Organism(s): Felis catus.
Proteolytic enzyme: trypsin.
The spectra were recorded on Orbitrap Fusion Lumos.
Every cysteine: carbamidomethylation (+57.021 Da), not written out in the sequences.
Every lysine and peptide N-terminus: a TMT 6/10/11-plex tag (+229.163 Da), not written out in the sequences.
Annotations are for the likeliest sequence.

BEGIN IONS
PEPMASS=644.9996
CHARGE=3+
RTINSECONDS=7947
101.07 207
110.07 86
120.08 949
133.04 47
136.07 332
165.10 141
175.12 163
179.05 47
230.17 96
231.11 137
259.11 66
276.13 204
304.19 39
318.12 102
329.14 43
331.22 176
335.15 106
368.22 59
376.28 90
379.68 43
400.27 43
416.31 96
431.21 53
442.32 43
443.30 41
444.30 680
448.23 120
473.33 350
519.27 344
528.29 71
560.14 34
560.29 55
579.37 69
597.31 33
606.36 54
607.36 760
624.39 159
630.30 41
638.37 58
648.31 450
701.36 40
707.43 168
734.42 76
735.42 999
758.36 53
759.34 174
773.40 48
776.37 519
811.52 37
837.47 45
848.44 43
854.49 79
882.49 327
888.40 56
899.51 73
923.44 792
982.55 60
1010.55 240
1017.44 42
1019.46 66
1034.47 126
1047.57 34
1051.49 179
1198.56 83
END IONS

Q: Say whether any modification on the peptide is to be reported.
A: Modifications to report: none.

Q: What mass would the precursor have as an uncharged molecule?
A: 1931.977 Da, i.e. (m/z − 1.00728) × 3.

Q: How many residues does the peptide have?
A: The peptide is 13 residues long.

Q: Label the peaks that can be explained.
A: 175.12 -> y1 | 335.15 -> y2 | 448.23 -> y3 | 519.27 -> y4 | 648.31 -> y5 | 776.37 -> y6 | 923.44 -> y7 | 1051.49 -> y8 | 1198.56 -> y9 | 331.22 -> b1 | 444.30 -> b2 | 607.36 -> b3 | 735.42 -> b4 | 882.49 -> b5 | 1010.55 -> b6 | 318.12 -> y2-NH3 | 431.21 -> y3-NH3 | 630.30 -> y5-H2O | 758.36 -> y6-H2O | 759.34 -> y6-NH3 | 379.68 -> y6-H2O²⁺ | 1034.47 -> y8-NH3 | 416.31 -> a2 | 579.37 -> a3 | 707.43 -> a4 | 854.49 -> a5 | 982.55 -> a6 | 276.13 -> int. QF | 329.14 -> int. QEA | 101.07 -> Imm-Q | 120.08 -> Imm-F | 133.04 -> Imm-C(cam) | 136.07 -> Imm-Y | 230.17 -> intact tag

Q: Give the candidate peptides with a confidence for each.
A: TIYQFQFQEALCR
Chance of being right: 99%
Competing matches: -

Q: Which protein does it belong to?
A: Angiotensin-converting enzyme 2 (ACE2, Q56H28), residues 519 to 531; the same sequence is also encoded elsewhere (other genes: 1).

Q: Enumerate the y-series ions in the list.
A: y1, y2, y3, y4, y5, y6, y7, y8 and y9.

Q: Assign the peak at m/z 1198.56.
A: The peak at m/z 1198.56 belongs to y9, i.e. the last 9 residues (FQFQEALCR), charge 1+.

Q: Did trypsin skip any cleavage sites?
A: Count: 0.